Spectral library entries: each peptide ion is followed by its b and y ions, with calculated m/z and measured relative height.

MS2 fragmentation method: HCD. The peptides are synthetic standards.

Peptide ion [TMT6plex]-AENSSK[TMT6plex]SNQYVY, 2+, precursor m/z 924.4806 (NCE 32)
mz:301.207 | I:70 | annotation:b1
mz:430.250 | I:80 | annotation:b2
mz:538.311 | I:70 | annotation:b6(2+)
mz:544.293 | I:50 | annotation:b3
mz:581.827 | I:50 | annotation:b7(2+)
mz:631.325 | I:40 | annotation:b4
mz:638.849 | I:210 | annotation:b8(2+)
mz:702.878 | I:789 | annotation:b9(2+)
mz:718.357 | I:30 | annotation:b5
mz:784.409 | I:999 | annotation:b10(2+)
mz:833.944 | I:599 | annotation:b11(2+)
mz:1075.615 | I:20 | annotation:b6
mz:1130.604 | I:20 | annotation:y7
mz:1162.647 | I:10 | annotation:b7
mz:1217.636 | I:30 | annotation:y8
mz:1276.690 | I:30 | annotation:b8
mz:1304.668 | I:30 | annotation:y9
mz:1404.748 | I:20 | annotation:b9
mz:1418.711 | I:40 | annotation:y10
mz:1547.754 | I:40 | annotation:y11

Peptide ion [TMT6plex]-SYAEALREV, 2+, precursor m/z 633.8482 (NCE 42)
mz:118.086 | I:40 | annotation:y1
mz:247.129 | I:30 | annotation:y2
mz:317.202 | I:310 | annotation:b1
mz:403.230 | I:90 | annotation:y3
mz:480.266 | I:300 | annotation:b2
mz:510.787 | I:170 | annotation:b7(2+)
mz:516.314 | I:60 | annotation:y4
mz:551.303 | I:400 | annotation:b3
mz:575.309 | I:30 | annotation:b8(2+)
mz:587.351 | I:290 | annotation:y5
mz:680.345 | I:999 | annotation:b4
mz:716.394 | I:60 | annotation:y6
mz:751.382 | I:709 | annotation:b5
mz:787.431 | I:120 | annotation:y7
mz:864.466 | I:180 | annotation:b6
mz:950.494 | I:100 | annotation:y8

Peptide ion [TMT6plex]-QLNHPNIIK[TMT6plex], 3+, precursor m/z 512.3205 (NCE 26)
mz:358.229 | I:10 | annotation:b1
mz:361.711 | I:150 | annotation:b4(2+)
mz:376.276 | I:220 | annotation:y1
mz:407.273 | I:999 | annotation:y5(2+)
mz:467.259 | I:260 | annotation:b6(2+)
mz:471.313 | I:10 | annotation:b2
mz:475.803 | I:40 | annotation:y6(2+)
mz:489.360 | I:360 | annotation:y2
mz:523.801 | I:170 | annotation:b7(2+)
mz:580.343 | I:50 | annotation:b8(2+)
mz:585.356 | I:180 | annotation:b3
mz:602.444 | I:190 | annotation:y3
mz:716.487 | I:130 | annotation:y4
mz:722.415 | I:779 | annotation:b4
mz:813.540 | I:140 | annotation:y5

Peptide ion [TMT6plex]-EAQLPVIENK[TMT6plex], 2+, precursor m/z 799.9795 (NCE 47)
mz:359.213 | I:919 | annotation:b1
mz:376.276 | I:200 | annotation:y1
mz:430.250 | I:879 | annotation:b2
mz:490.319 | I:190 | annotation:y2
mz:558.308 | I:999 | annotation:b3
mz:619.361 | I:130 | annotation:y3
mz:671.393 | I:210 | annotation:b4
mz:732.445 | I:80 | annotation:y4
mz:768.445 | I:40 | annotation:b5
mz:831.514 | I:20 | annotation:y5
mz:867.514 | I:30 | annotation:b6
mz:928.567 | I:60 | annotation:y6

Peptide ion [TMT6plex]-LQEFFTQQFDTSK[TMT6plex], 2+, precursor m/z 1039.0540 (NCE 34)
mz:343.254 | I:640 | annotation:b1
mz:376.276 | I:391 | annotation:y1
mz:463.308 | I:250 | annotation:y2
mz:471.313 | I:315 | annotation:b2
mz:564.355 | I:999 | annotation:y3
mz:600.355 | I:489 | annotation:b3
mz:679.382 | I:195 | annotation:y4
mz:747.424 | I:423 | annotation:b4
mz:826.451 | I:271 | annotation:y5
mz:894.492 | I:293 | annotation:b5
mz:995.540 | I:304 | annotation:b6
mz:1082.568 | I:174 | annotation:y7
mz:1123.599 | I:250 | annotation:b7
mz:1183.616 | I:358 | annotation:y8
mz:1330.684 | I:261 | annotation:y9
mz:1477.752 | I:141 | annotation:y10
mz:1513.752 | I:195 | annotation:b10

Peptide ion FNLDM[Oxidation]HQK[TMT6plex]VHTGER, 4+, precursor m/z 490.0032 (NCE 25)
mz:175.119 | I:60 | annotation:y1
mz:231.619 | I:10 | annotation:y4(2+)
mz:262.119 | I:320 | annotation:b2
mz:300.148 | I:20 | annotation:y5(2+)
mz:361.183 | I:30 | annotation:y3
mz:375.203 | I:20 | annotation:b3
mz:440.916 | I:70 | annotation:y9(3+)
mz:462.231 | I:60 | annotation:y4
mz:489.928 | I:629 | annotation:y10(3+)
mz:499.261 | I:20 | annotation:b10(3+)
mz:528.270 | I:410 | annotation:y11(3+)
mz:565.965 | I:999 | annotation:y12(3+)
mz:592.341 | I:70 | annotation:y8(2+)
mz:599.290 | I:90 | annotation:y5
mz:603.979 | I:729 | annotation:y13(3+)
mz:660.870 | I:50 | annotation:y9(2+)
mz:698.358 | I:20 | annotation:y6
mz:791.901 | I:30 | annotation:y11(2+)

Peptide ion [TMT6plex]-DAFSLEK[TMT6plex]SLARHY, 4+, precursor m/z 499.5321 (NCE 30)
mz:182.081 | I:80 | annotation:y1
mz:319.140 | I:40 | annotation:y2
mz:368.556 | I:60 | annotation:y7(3+)
mz:373.701 | I:100 | annotation:y6(2+)
mz:411.570 | I:80 | annotation:y8(3+)
mz:416.234 | I:509 | annotation:b2
mz:449.264 | I:60 | annotation:y9(3+)
mz:478.275 | I:60 | annotation:y10(3+)
mz:546.278 | I:340 | annotation:y4
mz:552.330 | I:470 | annotation:y7(2+)
mz:563.303 | I:410 | annotation:b3
mz:605.349 | I:120 | annotation:b12(3+)
mz:616.851 | I:999 | annotation:y8(2+)
mz:625.363 | I:110 | annotation:b7(2+)
mz:650.335 | I:569 | annotation:b4
mz:668.879 | I:140 | annotation:b8(2+)
mz:673.393 | I:420 | annotation:y9(2+)
mz:716.909 | I:360 | annotation:y10(2+)
mz:746.394 | I:210 | annotation:y6
mz:763.419 | I:120 | annotation:b5

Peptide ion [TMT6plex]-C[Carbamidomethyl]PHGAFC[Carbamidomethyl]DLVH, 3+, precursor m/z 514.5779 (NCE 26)
mz:156.077 | I:999 | annotation:y1
mz:255.145 | I:70 | annotation:y2
mz:312.660 | I:170 | annotation:b3(2+)
mz:341.171 | I:140 | annotation:b4(2+)
mz:368.229 | I:40 | annotation:y3
mz:376.689 | I:130 | annotation:b5(2+)
mz:450.223 | I:60 | annotation:b6(2+)
mz:483.256 | I:70 | annotation:y4
mz:530.239 | I:40 | annotation:b7(2+)
mz:587.752 | I:569 | annotation:b8(2+)
mz:624.313 | I:40 | annotation:b3
mz:643.287 | I:30 | annotation:y5
mz:644.294 | I:579 | annotation:b9(2+)
mz:693.828 | I:190 | annotation:b10(2+)
mz:790.355 | I:50 | annotation:y6
mz:918.414 | I:80 | annotation:y8

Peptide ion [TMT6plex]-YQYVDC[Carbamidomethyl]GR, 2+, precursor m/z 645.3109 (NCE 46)
mz:175.119 | I:430 | annotation:y1
mz:232.140 | I:120 | annotation:y2
mz:392.171 | I:999 | annotation:y3
mz:393.234 | I:360 | annotation:b1
mz:507.198 | I:70 | annotation:y4
mz:521.292 | I:709 | annotation:b2
mz:606.266 | I:50 | annotation:y5
mz:684.355 | I:280 | annotation:b3
mz:769.330 | I:50 | annotation:y6
mz:783.424 | I:50 | annotation:b4
mz:897.388 | I:30 | annotation:y7
mz:898.451 | I:100 | annotation:b5

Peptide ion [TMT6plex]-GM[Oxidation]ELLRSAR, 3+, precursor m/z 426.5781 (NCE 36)
mz:175.119 | I:908 | annotation:y1
mz:246.156 | I:182 | annotation:y2
mz:287.192 | I:182 | annotation:b1
mz:301.690 | I:91 | annotation:y5(2+)
mz:333.188 | I:726 | annotation:y3
mz:358.232 | I:999 | annotation:y6(2+)
mz:422.754 | I:454 | annotation:y7(2+)
mz:434.227 | I:182 | annotation:b2
mz:473.273 | I:363 | annotation:b6(2+)
mz:563.270 | I:454 | annotation:b3
mz:676.354 | I:91 | annotation:b4

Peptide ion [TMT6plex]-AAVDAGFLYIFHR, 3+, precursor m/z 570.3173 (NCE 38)
mz:175.119 | I:290 | annotation:y1
mz:230.127 | I:10 | annotation:y3(2+)
mz:286.669 | I:30 | annotation:y4(2+)
mz:301.207 | I:60 | annotation:b1
mz:312.178 | I:120 | annotation:y2
mz:368.200 | I:60 | annotation:y5(2+)
mz:372.244 | I:150 | annotation:b2
mz:424.742 | I:30 | annotation:y6(2+)
mz:459.246 | I:430 | annotation:y3
mz:471.313 | I:170 | annotation:b3
mz:572.330 | I:440 | annotation:y4
mz:586.340 | I:569 | annotation:b4
mz:657.377 | I:160 | annotation:b5
mz:714.398 | I:999 | annotation:b6
mz:735.394 | I:719 | annotation:y5
mz:848.478 | I:240 | annotation:y6
mz:861.467 | I:400 | annotation:b7
mz:974.551 | I:80 | annotation:b8
mz:995.546 | I:30 | annotation:y7
mz:1052.568 | I:30 | annotation:y8
mz:1137.614 | I:20 | annotation:b9

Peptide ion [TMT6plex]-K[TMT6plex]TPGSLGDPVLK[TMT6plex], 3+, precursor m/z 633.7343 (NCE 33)
mz:343.244 | I:79 | annotation:y4(2+)
mz:344.742 | I:63 | annotation:b2(2+)
mz:376.276 | I:95 | annotation:y1
mz:421.779 | I:16 | annotation:b4(2+)
mz:465.295 | I:63 | annotation:b5(2+)
mz:489.360 | I:127 | annotation:y2
mz:521.837 | I:79 | annotation:b6(2+)
mz:550.347 | I:48 | annotation:b7(2+)
mz:587.428 | I:16 | annotation:b1
mz:588.428 | I:48 | annotation:y3
mz:607.861 | I:999 | annotation:b8(2+)
mz:656.387 | I:32 | annotation:b9(2+)
mz:656.887 | I:32 | annotation:y11(2+)
mz:685.481 | I:460 | annotation:y4
mz:688.476 | I:16 | annotation:b2
mz:705.922 | I:63 | annotation:b10(2+)
mz:762.464 | I:32 | annotation:b11(2+)
mz:800.508 | I:16 | annotation:y5
mz:857.529 | I:32 | annotation:y6
mz:1214.714 | I:48 | annotation:b8

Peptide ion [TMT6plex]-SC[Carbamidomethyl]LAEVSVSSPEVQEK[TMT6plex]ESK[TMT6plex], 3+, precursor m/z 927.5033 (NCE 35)
mz:317.202 | I:200 | annotation:b1
mz:376.276 | I:220 | annotation:y1
mz:463.308 | I:280 | annotation:y2
mz:475.308 | I:230 | annotation:y4(2+)
mz:477.233 | I:290 | annotation:b2
mz:539.829 | I:110 | annotation:y5(2+)
mz:590.317 | I:360 | annotation:b3
mz:592.350 | I:200 | annotation:y3
mz:603.858 | I:180 | annotation:y6(2+)
mz:653.393 | I:280 | annotation:y7(2+)
mz:661.354 | I:420 | annotation:b4
mz:766.440 | I:699 | annotation:y9(2+)
mz:790.397 | I:999 | annotation:b5
mz:809.956 | I:300 | annotation:y10(2+)
mz:853.472 | I:400 | annotation:y11(2+)
mz:889.465 | I:659 | annotation:b6
mz:903.006 | I:140 | annotation:y12(2+)
mz:946.522 | I:420 | annotation:y13(2+)
mz:949.608 | I:190 | annotation:y4
mz:976.497 | I:420 | annotation:b7
mz:996.057 | I:220 | annotation:y14(2+)
mz:1060.578 | I:150 | annotation:y15(2+)
mz:1075.566 | I:190 | annotation:b8
mz:1078.651 | I:190 | annotation:y5
mz:1095.080 | I:90 | annotation:b16(2+)
mz:1096.097 | I:200 | annotation:y16(2+)
mz:1152.639 | I:50 | annotation:y17(2+)
mz:1159.601 | I:120 | annotation:b17(2+)
mz:1162.598 | I:220 | annotation:b9
mz:1203.117 | I:30 | annotation:b18(2+)
mz:1206.709 | I:240 | annotation:y6
mz:1232.654 | I:140 | annotation:y18(2+)
mz:1249.630 | I:200 | annotation:b10
mz:1305.778 | I:110 | annotation:y7
mz:1434.820 | I:30 | annotation:y8
mz:1475.725 | I:80 | annotation:b12
mz:1531.873 | I:310 | annotation:y9
mz:1574.793 | I:40 | annotation:b13
mz:1618.905 | I:80 | annotation:y10
mz:1705.937 | I:150 | annotation:y11
mz:1805.006 | I:20 | annotation:y12
mz:1892.038 | I:50 | annotation:y13

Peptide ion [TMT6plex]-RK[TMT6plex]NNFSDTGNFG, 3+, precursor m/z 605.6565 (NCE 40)
mz:193.639 | I:10 | annotation:b1(2+)
mz:223.108 | I:340 | annotation:y2
mz:386.271 | I:30 | annotation:b1
mz:429.290 | I:70 | annotation:b3(2+)
mz:486.311 | I:80 | annotation:b4(2+)
mz:559.845 | I:80 | annotation:b5(2+)
mz:603.361 | I:90 | annotation:b6(2+)
mz:660.875 | I:999 | annotation:b7(2+)
mz:711.399 | I:190 | annotation:b8(2+)
mz:739.909 | I:370 | annotation:b9(2+)
mz:796.931 | I:769 | annotation:b10(2+)